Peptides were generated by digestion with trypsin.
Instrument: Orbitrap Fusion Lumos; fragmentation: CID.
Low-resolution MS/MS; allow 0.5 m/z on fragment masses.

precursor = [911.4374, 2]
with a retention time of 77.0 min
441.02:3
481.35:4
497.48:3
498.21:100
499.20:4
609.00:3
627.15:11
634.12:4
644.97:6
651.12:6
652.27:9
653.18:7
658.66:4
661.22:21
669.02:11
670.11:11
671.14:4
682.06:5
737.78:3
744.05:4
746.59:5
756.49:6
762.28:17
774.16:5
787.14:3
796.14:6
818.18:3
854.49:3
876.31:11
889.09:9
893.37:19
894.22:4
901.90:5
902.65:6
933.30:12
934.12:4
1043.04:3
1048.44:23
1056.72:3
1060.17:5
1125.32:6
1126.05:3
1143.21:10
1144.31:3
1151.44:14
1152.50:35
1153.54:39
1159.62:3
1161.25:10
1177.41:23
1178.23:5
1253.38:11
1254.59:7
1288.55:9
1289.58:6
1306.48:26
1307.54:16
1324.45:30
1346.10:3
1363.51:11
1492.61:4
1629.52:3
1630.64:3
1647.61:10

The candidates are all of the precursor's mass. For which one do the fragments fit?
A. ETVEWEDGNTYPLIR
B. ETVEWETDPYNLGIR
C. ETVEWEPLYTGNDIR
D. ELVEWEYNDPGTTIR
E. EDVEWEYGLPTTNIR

The answer is A.

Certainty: high
Peak identities:
441.02 → b4-H2O
498.21 → y4
499.20 → y4 isotope
627.15 → b5-H2O
661.22 → y5
762.28 → y6
774.16 → b6
796.14 → y13²⁺
876.31 → y7
889.09 → b7
933.30 → y8
934.12 → y8 isotope
1048.44 → y9
1060.17 → b9
1143.21 → b10-H2O
1161.25 → b10
1177.41 → y10
1178.23 → y10 isotope
1306.48 → b11-H2O
1307.54 → b11-H2O isotope
1324.45 → b11
1363.51 → y11
1492.61 → y12
1629.52 → b14-H2O
1647.61 → b14